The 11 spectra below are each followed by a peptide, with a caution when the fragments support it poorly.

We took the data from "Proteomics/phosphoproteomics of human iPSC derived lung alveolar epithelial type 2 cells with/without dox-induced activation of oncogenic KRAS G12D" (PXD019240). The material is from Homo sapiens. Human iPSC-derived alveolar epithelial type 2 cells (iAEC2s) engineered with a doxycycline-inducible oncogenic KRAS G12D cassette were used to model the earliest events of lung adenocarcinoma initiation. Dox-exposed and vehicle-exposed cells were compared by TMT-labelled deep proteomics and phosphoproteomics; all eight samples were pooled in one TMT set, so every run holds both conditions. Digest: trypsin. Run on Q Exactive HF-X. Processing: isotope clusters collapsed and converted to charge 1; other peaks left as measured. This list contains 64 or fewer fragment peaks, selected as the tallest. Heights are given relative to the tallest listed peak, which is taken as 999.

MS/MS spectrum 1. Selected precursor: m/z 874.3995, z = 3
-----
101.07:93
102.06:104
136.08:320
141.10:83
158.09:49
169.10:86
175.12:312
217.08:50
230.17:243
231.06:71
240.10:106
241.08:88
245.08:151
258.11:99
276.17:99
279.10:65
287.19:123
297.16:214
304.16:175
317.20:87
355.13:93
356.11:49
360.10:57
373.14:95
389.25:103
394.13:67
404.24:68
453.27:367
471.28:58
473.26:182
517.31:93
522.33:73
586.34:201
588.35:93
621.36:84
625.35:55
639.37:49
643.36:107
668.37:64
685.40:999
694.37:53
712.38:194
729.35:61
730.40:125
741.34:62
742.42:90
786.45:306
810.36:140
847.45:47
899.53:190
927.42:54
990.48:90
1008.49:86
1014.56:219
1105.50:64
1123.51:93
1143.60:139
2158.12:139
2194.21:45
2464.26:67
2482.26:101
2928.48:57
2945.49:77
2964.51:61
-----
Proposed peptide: [TMT6plex]-SSS[Phospho]LGSYDDEQEDLTPAQLTR [95%]
Mods: a TMT 6/10/11-plex tag on the N-terminus and phosphorylation on S3
Annotation:
101.07  immonium Q
102.06  immonium E
136.08  immonium Y
141.10  int(PA-28)
158.09  y1-17
169.10  int(PA)
175.12  y1
217.08  int(DE-28)
230.17  whole tag
231.06  int(DD)
240.10  int(EQ-18)
245.08  int(DE)
258.11  int(EQ)
276.17  y2
279.10  int(YD)
297.16  int(PAQ)
317.20  b1
355.13  int(DEQ-18)
360.10  int(DDE)
373.14  int(DEQ)
389.25  y3
394.13  int(YDD)
404.24  b2
473.26  b3-98
517.31  y4
586.34  b4-98
588.35  y5
643.36  b5-98
668.37  y6-17
685.40  y6
730.40  b6-98
741.34  b5
786.45  y7
810.36  b6-18
899.53  y8
1008.49  b8-98
1014.56  y9
1123.51  b9-98
1143.60  y10

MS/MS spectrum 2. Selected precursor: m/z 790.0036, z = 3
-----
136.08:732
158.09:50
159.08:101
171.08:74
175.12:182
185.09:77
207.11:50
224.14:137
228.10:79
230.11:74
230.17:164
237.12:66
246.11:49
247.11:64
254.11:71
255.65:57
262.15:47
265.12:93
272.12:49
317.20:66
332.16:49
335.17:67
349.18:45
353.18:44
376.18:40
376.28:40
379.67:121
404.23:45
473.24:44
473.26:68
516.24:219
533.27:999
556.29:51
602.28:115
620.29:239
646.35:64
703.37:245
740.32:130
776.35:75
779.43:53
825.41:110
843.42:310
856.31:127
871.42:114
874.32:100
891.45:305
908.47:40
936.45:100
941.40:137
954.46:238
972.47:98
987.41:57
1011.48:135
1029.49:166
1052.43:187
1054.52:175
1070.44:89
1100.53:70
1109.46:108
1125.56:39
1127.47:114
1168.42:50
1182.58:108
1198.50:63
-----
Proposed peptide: [TMT6plex]-SSS[Phospho]M[Oxidation]SS[Phospho]LTGAYTSGIPSSSR [35%]; else [TMT6plex]-SSS[Phospho]M[Oxidation]S[Phospho]SLTGAYTSGIPSSSR [35%]; else [TMT6plex]-SSSM[Oxidation]S[Phospho]S[Phospho]LTGAYTSGIPSSSR [20%]
The site of the modification is ambiguous.
Annotation for the leading candidate:
136.08  immonium Y
158.09  y1-17
159.08  int(TG)
175.12  y1
185.09  int(PS)
228.10  int(TSG-18)
230.11  int(TGA)
230.17  whole tag
237.12  int(YT-28)
246.11  int(TSG)
247.11  int(YT-18)
254.11  int(PSS-18)
262.15  y2
265.12  int(YT)
272.12  int(PSS)
317.20  b1
332.16  y3-17
349.18  y3
404.23  b2
473.26  b3-98
516.24  y5-17
533.27  y5
620.29  b4-98
646.35  y6
703.37  y7
874.32  b6-98
891.45  y9
987.41  b7-98
1054.52  y10
1125.56  y11
1168.42  b8-18
1182.58  y12

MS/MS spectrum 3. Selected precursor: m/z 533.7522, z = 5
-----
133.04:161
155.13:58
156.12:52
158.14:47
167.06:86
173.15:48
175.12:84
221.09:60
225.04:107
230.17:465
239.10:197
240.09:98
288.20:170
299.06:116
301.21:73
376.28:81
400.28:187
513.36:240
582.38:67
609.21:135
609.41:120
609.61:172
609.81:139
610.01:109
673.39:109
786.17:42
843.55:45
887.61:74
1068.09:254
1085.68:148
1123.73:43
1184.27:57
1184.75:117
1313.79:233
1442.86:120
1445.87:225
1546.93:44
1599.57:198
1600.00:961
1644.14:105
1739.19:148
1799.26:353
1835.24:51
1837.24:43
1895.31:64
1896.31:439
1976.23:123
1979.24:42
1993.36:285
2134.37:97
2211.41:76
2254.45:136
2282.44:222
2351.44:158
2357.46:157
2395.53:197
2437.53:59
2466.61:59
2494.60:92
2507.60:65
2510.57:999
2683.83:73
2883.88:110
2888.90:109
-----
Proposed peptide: [TMT6plex]-AVLC[Carbamidomethyl]PPPVK[TMT6plex]K[TMT6plex]PGK[TMT6plex]K[TMT6plex] [90%]
Mods: a TMT 6/10/11-plex tag on the N-terminus, carbamidomethylation on C4, a TMT 6/10/11-plex tag on K9, a TMT 6/10/11-plex tag on K10, a TMT 6/10/11-plex tag on K13 and a TMT 6/10/11-plex tag on K14
Annotation:
133.04  immonium C(cam)
230.17  whole tag
301.21  b1
376.28  y1
400.28  b2
513.36  b3
673.39  b4
887.61  y4
1895.31  y9

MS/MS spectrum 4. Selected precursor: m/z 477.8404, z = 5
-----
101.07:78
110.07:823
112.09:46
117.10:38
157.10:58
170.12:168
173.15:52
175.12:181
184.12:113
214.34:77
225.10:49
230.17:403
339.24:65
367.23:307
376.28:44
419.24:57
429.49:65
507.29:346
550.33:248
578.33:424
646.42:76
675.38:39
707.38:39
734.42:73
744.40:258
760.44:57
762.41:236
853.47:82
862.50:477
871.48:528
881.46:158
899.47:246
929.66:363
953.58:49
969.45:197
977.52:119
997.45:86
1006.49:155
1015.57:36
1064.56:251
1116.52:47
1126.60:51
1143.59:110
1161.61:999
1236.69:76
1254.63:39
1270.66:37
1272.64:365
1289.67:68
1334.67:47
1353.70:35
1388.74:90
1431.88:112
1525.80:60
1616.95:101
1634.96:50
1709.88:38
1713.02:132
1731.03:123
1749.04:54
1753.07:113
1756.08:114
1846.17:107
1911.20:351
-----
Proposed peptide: [TMT6plex]-HAS[Phospho]APSHVQPSDSEK[TMT6plex]NR [98%]
Mods: a TMT 6/10/11-plex tag on the N-terminus, phosphorylation on S3 and a TMT 6/10/11-plex tag on K15
Annotation:
101.07  immonium Q
110.07  immonium H
112.09  immonium R-17
175.12  y1
184.12  b1^2+
225.10  int(SH)
230.17  whole tag
339.24  a1
367.23  b1
507.29  b3-98
578.33  b4-98
646.42  y3
675.38  b5-98
762.41  b6-98
862.50  y5
899.47  b7-98
969.45  a7
977.52  y6
997.45  b7
1064.56  y7
1126.60  b9-98
1143.59  y8-18
1161.61  y8
1272.64  y9-17
1289.67  y9
1388.74  y10
1525.80  y11
1709.88  y13

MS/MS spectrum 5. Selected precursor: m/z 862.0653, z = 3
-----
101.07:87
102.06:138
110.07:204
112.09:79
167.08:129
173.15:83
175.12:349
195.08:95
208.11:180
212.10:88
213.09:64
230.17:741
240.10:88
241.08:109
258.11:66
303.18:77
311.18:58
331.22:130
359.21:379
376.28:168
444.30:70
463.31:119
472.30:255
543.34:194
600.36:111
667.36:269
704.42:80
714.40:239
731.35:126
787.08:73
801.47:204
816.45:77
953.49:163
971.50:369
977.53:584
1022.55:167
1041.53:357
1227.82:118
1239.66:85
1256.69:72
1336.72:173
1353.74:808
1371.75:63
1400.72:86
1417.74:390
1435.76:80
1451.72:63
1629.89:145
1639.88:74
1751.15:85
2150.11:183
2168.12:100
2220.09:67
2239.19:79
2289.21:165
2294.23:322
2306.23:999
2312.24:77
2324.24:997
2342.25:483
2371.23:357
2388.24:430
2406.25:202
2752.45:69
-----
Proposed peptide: [TMT6plex]-ELAGNTSS[Phospho]PPLS[Phospho]PGRPSPM[Oxidation]QR [45%]; else [TMT6plex]-ELAGNT[Phospho]SSPPLS[Phospho]PGRPSPM[Oxidation]QR [35%]; else [TMT6plex]-ELAGNTS[Phospho]SPPLS[Phospho]PGRPSPM[Oxidation]QR [20%]
The site of the modification is ambiguous.
Annotation for the leading candidate:
101.07  immonium Q
102.06  immonium E
112.09  immonium R-17
175.12  y1
230.17  whole tag
303.18  y2
311.18  int(PGR)
331.22  a1
359.21  b1
444.30  a2
472.30  b2
543.34  b3
600.36  b4
667.36  y6-64
714.40  b5
731.35  y6
971.50  b8-98
977.53  y9-64
1041.53  y9
1417.74  y13-98
1451.72  y13-64

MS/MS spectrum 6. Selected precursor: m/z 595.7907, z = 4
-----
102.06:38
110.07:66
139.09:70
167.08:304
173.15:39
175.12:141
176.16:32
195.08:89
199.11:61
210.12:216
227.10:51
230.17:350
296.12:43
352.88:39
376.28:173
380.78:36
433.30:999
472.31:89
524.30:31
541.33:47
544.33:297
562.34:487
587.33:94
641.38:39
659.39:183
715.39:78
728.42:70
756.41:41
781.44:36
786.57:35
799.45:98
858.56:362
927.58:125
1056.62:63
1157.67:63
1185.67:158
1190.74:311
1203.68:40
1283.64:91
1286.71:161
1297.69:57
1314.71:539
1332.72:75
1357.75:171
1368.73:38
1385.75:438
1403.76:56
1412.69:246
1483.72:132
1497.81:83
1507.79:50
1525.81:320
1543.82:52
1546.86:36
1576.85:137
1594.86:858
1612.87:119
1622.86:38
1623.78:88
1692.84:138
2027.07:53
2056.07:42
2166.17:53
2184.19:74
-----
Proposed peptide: [TMT6plex]-RK[TMT6plex]DS[Phospho]EEEAAS[Phospho]PEGK[TMT6plex] [99%]
Mods: a TMT 6/10/11-plex tag on the N-terminus, a TMT 6/10/11-plex tag on K2, phosphorylation on S4, phosphorylation on S10 and a TMT 6/10/11-plex tag on K14
Annotation:
102.06  immonium E
199.11  int(PE-28)
227.10  int(PE)
230.17  whole tag
376.28  y1
433.30  y2
544.33  y3-18
562.34  y3
641.38  y4-18
659.39  y4
728.42  y5-98
799.45  y6-98
858.56  b3
927.58  b4-98
1056.62  b5-98
1185.67  b6-98
1283.64  b6
1314.71  b7-98
1385.75  b8-98
1412.69  b7
1483.72  b8
1623.78  b10-98

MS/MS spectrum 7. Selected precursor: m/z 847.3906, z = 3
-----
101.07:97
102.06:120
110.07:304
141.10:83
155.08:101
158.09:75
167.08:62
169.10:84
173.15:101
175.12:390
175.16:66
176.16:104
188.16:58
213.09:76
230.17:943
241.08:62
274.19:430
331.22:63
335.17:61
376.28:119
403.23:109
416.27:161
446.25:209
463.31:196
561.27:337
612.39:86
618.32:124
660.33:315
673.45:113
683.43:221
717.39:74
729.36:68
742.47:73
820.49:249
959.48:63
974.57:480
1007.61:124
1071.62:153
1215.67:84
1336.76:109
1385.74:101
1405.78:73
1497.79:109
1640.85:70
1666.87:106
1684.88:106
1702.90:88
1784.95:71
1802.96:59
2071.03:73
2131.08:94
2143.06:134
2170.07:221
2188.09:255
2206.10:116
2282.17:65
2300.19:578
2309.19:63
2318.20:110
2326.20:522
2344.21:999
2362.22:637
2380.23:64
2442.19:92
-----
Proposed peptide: [TMT6plex]-TDDVS[Phospho]EK[TMT6plex]TS[Phospho]LADQEEVR [75%]; else [TMT6plex]-TDDVS[Phospho]EK[TMT6plex]T[Phospho]SLADQEEVR [20%]
The site of the modification is ambiguous.
Annotation for the leading candidate:
101.07  immonium Q
102.06  immonium E
158.09  y1-17
175.12  y1
230.17  whole tag
274.19  y2
331.22  b1
403.23  y3
446.25  b2
561.27  b3
729.36  b5-98
959.48  y8
1215.67  b7-98

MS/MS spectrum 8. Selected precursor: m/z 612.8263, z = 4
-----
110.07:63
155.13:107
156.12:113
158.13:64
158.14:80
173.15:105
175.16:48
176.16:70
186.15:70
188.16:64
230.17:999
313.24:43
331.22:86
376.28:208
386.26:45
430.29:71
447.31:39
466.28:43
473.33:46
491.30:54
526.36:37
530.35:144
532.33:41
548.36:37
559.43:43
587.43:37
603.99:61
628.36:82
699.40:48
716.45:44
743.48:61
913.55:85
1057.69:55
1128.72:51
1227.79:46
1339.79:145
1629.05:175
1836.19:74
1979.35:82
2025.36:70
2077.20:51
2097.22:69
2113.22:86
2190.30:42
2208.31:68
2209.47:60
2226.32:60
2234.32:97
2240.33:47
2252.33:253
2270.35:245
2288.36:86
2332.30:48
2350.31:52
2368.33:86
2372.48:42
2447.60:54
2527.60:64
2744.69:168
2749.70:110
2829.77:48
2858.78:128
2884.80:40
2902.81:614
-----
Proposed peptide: [TMT6plex]-K[TMT6plex]SS[Phospho]TS[Phospho]PK[TMT6plex]WAHDK[TMT6plex] [40%]; else [TMT6plex]-K[TMT6plex]S[Phospho]STS[Phospho]PK[TMT6plex]WAHDK[TMT6plex] [35%]; else [TMT6plex]-K[TMT6plex]SST[Phospho]S[Phospho]PK[TMT6plex]WAHDK[TMT6plex] [10%]
The site of the modification is ambiguous.
Annotation for the leading candidate:
110.07  immonium H
230.17  whole tag
376.28  y1
491.30  y2
559.43  a1
587.43  b1
628.36  y3
699.40  y4
743.48  b3-98
1339.79  y7

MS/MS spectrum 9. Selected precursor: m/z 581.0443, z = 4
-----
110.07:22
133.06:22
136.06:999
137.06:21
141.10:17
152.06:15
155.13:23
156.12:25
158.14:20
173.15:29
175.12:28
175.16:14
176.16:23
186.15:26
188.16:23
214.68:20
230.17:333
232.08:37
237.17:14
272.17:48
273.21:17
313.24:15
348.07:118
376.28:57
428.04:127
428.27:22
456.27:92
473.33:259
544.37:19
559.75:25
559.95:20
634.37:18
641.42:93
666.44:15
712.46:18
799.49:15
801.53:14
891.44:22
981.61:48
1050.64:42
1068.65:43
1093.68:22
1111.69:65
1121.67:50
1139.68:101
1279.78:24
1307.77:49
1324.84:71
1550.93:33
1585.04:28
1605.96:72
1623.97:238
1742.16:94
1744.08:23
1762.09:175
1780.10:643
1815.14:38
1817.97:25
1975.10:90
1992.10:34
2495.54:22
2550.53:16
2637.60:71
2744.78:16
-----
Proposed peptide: [TMT6plex]-M[Oxidation]SLRVLGSGT[Phospho]WPS[Phospho]APK[TMT6plex] [15%]; else [TMT6plex]-M[Oxidation]SLRVLGS[Phospho]GTWPS[Phospho]APK[TMT6plex] [15%]; else [TMT6plex]-M[Oxidation]SLRVLGS[Phospho]GT[Phospho]WPSAPK[TMT6plex] [10%]; else [TMT6plex]-M[Oxidation]S[Phospho]LRVLGSGTWPS[Phospho]APK[TMT6plex] [5%]
The site of the modification is ambiguous.
Annotation for the leading candidate:
230.17  whole tag
237.17  y2^2+
376.28  y1
473.33  y2
544.37  y3

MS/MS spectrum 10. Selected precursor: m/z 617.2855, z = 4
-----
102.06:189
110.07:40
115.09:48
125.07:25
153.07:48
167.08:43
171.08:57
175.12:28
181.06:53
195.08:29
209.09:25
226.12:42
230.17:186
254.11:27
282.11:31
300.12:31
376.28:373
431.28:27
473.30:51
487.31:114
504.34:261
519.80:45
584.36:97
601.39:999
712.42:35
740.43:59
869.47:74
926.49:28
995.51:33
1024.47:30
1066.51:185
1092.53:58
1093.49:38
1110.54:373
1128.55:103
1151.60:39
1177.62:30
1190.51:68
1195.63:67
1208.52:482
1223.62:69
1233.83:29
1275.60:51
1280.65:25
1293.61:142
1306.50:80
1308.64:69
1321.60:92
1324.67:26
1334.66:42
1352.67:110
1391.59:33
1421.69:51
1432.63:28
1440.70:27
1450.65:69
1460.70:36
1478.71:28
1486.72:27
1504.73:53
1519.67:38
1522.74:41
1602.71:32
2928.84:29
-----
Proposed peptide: [TMT6plex]-SRPTS[Phospho]EGS[Phospho]DIESTEPQK[TMT6plex] [60%]; else [TMT6plex]-SRPT[Phospho]SEGS[Phospho]DIESTEPQK[TMT6plex] [35%]
The site of the modification is ambiguous.
Annotation for the leading candidate:
102.06  immonium E
226.12  int(PQ)
230.17  whole tag
376.28  y1
473.30  b2
487.31  y2-17
504.34  y2
584.36  y3-17
601.39  y3
712.42  y4-18
740.43  b5-98
869.47  b6-98
926.49  b7-98
1024.47  b7
1093.49  b8-98
1208.52  b9-98
1306.50  b9
1321.60  b10-98
1450.65  b11-98

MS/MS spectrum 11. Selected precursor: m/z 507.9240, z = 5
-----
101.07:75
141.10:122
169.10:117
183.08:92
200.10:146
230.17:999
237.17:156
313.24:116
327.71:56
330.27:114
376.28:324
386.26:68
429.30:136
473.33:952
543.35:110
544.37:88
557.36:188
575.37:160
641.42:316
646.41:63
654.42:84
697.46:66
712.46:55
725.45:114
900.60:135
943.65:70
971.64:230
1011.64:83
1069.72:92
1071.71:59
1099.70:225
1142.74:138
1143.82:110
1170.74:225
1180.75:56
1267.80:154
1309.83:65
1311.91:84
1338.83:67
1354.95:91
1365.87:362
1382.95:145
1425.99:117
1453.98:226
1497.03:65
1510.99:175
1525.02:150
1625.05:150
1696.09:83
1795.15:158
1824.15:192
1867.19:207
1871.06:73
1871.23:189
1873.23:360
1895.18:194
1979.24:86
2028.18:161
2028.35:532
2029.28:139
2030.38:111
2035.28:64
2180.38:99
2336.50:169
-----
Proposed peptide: no reliable match